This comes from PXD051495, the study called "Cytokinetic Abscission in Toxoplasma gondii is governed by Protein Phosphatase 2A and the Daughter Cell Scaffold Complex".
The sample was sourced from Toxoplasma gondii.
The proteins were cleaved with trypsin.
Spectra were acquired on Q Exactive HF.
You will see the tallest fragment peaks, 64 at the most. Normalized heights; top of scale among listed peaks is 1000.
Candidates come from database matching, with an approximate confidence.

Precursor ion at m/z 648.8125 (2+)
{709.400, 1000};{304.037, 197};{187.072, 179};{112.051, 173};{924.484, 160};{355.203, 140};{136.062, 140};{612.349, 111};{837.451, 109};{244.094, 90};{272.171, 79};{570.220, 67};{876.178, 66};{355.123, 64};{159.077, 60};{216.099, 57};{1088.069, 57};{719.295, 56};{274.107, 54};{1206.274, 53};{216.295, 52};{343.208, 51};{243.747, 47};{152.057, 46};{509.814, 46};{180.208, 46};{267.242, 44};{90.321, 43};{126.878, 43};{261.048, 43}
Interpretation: GEGESQPPTAAPR (confident)
Chemical formula: C53H85N17O21 | Theoretical neutral mass: 1295.6106 Da | Mass error: -0.1 ppm | Intensity explained: 64% | Cleavages seen: 8 of 12 | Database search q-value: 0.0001 | Neutral mass: 1295.610 Da
Identified fragments:
y2 272.17
y3 343.21
y6 612.35
y7 709.40
y7++ 355.20
y8 837.45
y9 924.48
b2 187.07
b3 244.09
b4-H2O 355.12
b6-H2O 570.22
a2 159.08
a3 216.10